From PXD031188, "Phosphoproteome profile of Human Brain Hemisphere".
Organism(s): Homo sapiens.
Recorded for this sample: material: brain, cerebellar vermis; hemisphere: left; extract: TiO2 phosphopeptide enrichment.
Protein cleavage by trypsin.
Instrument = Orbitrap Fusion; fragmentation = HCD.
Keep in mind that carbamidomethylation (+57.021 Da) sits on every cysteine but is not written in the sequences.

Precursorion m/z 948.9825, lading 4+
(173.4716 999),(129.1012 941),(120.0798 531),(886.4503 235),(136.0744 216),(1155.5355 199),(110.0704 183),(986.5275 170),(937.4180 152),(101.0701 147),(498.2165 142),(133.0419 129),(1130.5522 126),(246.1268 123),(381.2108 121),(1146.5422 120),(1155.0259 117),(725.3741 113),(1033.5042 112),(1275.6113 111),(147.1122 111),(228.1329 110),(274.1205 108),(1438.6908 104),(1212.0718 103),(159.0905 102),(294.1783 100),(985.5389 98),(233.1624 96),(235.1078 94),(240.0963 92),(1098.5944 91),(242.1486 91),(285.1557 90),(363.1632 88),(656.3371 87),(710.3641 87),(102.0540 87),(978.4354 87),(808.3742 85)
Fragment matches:
mz,ion
101.0701,imm Q
102.0540,imm E
110.0704,imm H
120.0798,imm F
129.1012,y1-H2O
133.0419,imm C(cam)
136.0744,imm Y
147.1122,y1
228.1329,int. AGV
233.1624,a2
242.1486,int. LGA
285.1557,int. GVQ
294.1783,y2
363.1632,int. QAY
381.2108,y3
498.2165,int. PPSSE
656.3371,y5
886.4503,b8
985.5389,b9
1033.5042,y8
1098.5944,b10
1146.5422,y20-NH3(2+)
1155.0259,y20(2+)
1155.5355,y20(2+) isotope
1275.6113,y10
1438.6908,y11
Possible identities:
  FLKPPSSEVLCILGAGVQAYSHYEIFTEQFSFK (probable)
PTMs: only the fixed ones
Chemical formula: C178H262N40O50S
Precursor error: +2.6 ppm
From protein: Ketimine reductase mu-crystallin (CRYM, Q14894)
Measured neutral mass: 3791.901 Da
Order not fixed by the main ion series: F1-E8, C11-L13, G14-H22, E24-I25, F26-E28, Q29-F30